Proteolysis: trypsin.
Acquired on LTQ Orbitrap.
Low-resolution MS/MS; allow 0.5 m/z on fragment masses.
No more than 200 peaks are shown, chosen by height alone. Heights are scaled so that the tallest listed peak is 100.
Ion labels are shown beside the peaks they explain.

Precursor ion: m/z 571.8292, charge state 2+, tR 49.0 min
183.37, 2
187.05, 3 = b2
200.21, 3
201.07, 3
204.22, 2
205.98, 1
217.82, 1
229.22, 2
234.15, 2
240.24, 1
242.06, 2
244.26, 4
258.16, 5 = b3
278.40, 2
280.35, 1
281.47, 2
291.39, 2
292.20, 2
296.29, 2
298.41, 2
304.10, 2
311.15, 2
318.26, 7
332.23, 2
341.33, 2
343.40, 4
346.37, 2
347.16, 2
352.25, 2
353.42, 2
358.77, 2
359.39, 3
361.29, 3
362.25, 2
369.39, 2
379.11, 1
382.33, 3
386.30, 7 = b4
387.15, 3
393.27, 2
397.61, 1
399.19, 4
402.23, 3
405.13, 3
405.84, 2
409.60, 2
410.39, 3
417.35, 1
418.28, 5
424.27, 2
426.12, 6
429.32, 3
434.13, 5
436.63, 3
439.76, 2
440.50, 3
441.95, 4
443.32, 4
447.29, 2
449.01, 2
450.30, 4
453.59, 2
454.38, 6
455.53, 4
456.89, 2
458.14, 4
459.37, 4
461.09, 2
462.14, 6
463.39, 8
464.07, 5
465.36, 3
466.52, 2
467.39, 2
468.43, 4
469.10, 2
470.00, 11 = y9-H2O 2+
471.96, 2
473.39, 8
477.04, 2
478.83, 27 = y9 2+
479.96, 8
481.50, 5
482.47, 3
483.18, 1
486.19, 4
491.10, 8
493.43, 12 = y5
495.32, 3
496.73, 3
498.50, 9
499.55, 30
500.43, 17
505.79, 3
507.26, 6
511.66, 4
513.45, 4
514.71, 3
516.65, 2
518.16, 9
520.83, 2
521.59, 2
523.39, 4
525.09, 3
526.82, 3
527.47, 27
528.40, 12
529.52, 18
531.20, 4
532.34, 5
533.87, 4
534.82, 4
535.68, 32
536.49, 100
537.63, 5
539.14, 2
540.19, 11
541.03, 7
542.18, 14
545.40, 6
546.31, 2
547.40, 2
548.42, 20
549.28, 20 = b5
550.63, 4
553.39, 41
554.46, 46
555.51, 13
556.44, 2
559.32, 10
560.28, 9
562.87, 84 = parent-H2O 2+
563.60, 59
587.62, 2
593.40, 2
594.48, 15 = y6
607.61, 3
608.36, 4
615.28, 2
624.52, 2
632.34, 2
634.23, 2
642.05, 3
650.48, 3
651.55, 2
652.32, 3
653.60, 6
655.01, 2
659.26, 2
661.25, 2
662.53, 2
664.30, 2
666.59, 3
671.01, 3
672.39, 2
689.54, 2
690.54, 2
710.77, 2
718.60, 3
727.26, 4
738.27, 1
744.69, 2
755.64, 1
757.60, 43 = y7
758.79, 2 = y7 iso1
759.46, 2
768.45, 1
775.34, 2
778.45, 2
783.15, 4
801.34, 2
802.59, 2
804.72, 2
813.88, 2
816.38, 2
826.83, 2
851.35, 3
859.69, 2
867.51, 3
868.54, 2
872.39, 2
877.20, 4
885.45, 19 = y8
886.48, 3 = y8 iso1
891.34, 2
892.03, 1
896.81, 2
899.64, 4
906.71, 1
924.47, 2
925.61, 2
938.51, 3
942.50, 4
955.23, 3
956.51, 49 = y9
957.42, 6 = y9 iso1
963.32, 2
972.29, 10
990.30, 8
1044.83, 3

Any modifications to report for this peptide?
Yes. Reportable: a heavy SILAC label on K11.

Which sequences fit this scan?
SVAQYTGGIIK(+6.02)
How sure: 99%
Runners-up: none

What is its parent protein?
Mitochondrial-processing peptidase subunit alpha (Pmpca, Q9DC61), residues 288 to 298.

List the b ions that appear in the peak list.
b2, b3, b4 and b5.

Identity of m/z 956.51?
The ion at m/z 956.51 is y9, corresponding to the last 9 residues (AQYTGGIIK), charge 1+.

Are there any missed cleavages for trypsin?
No, none.